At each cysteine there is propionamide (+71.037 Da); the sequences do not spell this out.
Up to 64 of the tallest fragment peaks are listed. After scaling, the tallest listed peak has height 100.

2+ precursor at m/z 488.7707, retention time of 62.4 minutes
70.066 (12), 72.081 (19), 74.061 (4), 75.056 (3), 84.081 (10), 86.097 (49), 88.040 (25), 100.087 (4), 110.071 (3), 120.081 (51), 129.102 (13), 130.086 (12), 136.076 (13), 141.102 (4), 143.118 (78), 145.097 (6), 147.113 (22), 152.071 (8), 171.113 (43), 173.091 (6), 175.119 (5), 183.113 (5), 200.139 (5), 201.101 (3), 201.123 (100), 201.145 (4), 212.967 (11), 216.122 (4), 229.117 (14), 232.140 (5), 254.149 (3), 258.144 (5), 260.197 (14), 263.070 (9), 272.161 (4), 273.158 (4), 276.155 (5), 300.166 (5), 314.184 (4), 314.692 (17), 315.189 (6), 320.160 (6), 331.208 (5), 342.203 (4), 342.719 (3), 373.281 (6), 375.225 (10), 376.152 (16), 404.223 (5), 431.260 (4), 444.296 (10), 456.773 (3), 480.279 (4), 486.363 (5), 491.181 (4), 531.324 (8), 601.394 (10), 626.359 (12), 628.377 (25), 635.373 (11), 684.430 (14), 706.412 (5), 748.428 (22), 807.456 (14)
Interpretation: DIM(+15.99)DIIIK
Confidence: secure
Other candidates: none close
PTMs: oxidation on M3
Molecular formula: C43H77N9O14S
Error: -4.3 ppm
Taxon: Bos taurus
Observed mass: 975.527 Da
Order not shown by the fragments: none
Annotation:
m/z 201.12: a2
m/z 86.10: imm. L/I
m/z 88.04: a1
m/z 748.43: y6
m/z 147.11: y1
m/z 376.15: b3
m/z 229.12: b2
m/z 260.20: y2
m/z 684.43: y6-CH4SO
m/z 129.10: y1-H2O
m/z 130.09: y1-NH3
m/z 84.08: imm. K-NH3
m/z 601.39: y5
m/z 373.28: y3
m/z 486.36: y4
m/z 431.26: y7^2
m/z 342.20: internal DII
m/z 491.18: b4
m/z 456.77: p-CH4SO^2
Likely co-fragmented peptide: GITAFIVEK (2+, m/z 489.29): b2 171.11, b3 272.16, y2 276.16, y3 375.23, y5 635.37, y6 706.41, y7 807.46

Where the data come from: The biological material was derived from Bos taurus. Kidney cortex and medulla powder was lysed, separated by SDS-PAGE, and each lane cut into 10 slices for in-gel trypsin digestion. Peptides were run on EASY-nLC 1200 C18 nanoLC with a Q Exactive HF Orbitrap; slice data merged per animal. Sample details: strain: German Holstein; material: kidney cortex and medulla; medium: total mixed ration, 15% crude protein. Peptides were produced with trypsin as the protease. Spectrometer: Q Exactive HF.